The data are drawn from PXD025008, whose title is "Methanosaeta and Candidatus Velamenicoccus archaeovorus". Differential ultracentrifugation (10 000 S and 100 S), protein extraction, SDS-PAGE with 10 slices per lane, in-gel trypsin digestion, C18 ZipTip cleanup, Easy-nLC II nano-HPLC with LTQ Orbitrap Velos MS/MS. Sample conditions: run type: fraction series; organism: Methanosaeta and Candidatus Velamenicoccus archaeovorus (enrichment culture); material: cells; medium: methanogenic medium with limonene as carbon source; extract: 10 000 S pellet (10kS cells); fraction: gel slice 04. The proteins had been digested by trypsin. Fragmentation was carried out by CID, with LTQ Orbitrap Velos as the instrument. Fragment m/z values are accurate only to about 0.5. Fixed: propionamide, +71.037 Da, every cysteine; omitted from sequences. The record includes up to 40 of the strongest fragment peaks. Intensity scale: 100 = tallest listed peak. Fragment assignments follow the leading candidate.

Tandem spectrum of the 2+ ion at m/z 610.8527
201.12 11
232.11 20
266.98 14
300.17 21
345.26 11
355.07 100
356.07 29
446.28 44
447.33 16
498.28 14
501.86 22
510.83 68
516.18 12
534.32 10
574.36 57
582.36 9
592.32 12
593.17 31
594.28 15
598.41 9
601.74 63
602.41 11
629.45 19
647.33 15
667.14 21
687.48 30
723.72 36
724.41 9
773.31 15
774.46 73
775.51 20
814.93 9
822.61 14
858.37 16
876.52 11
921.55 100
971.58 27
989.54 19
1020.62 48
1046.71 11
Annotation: 232.11 y2 | 345.26 y3 | 446.28 y4 | 574.36 y5 | 687.48 y6 | 774.46 y7 | 921.55 y8 | 1020.62 y9 | 510.83 y9(2+) | 201.12 b2 | 300.17 b3 | 447.33 b4 | 534.32 b5 | 647.33 b6 | 876.52 b8 | 989.54 b9 | 1046.71 b10 | 501.86 y9-H2O(2+) | 629.45 b6-H2O | 971.58 b9-H2O | 601.74 p-H2O(2+)
Best candidate: SIVFSIQTIGR - secure, 99%
Modified residues: none; Formula: C55H93N15O16; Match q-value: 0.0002; Neutral mass: 1219.691 Da